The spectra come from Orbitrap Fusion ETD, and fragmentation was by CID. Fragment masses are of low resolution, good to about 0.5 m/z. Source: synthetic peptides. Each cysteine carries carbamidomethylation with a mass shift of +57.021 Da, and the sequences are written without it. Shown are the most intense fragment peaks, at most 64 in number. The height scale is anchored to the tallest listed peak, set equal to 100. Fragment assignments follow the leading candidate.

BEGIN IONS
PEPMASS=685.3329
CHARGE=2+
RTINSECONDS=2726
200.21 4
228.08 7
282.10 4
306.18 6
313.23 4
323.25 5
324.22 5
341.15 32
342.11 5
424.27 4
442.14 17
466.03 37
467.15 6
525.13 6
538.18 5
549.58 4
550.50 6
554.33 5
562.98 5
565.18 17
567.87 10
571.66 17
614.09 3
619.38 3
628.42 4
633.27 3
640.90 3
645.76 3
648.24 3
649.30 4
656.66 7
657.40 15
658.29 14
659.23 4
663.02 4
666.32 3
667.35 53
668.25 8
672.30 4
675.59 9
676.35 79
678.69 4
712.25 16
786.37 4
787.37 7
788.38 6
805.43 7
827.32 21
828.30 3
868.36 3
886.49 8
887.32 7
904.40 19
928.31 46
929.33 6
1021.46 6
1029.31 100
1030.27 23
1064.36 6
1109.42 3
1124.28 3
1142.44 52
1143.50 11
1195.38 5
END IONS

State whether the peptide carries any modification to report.
Nope.

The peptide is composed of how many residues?
Residue count: 11.

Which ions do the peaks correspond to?
- 1029.31: y8
- 676.35: precursor-H2O 2+
- 1142.44: y9
- 928.31: y7
- 466.03: y3
- 341.15: b3
- 1030.27: y8 isotope
- 827.32: y6
- 904.40: b8
- 571.66: y9 2+
- 442.14: b4
- 565.18: y4
- 712.25: y5
- 658.29: b6
- 1143.50: y9 isotope
- 886.49: b8-H2O
- 228.08: b2
- 787.37: b7-H2O
- 805.43: b7
- 467.15: y3 isotope
- 525.13: b5-H2O
- 929.33: y7 isotope
- 306.18: y2
- 1064.36: b9
- 324.22: b3-NH3
- 323.25: b3-H2O
- 1195.38: b10
- 200.21: a2
- 628.42: y10 2+
- 659.23: b6 isotope
- 313.23: a3
- 424.27: b4-H2O
- 828.30: y6 isotope

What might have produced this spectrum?
NLLTTDFVCMR
Assignment confidence: 99%
Alternatives: none in contention

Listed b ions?
b2, b3, b4, b6, b7, b8, b9 and b10.

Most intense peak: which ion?
m/z 1029.31 is due to y8, that is, the last 8 residues (TTDFVCMR), charge 1+.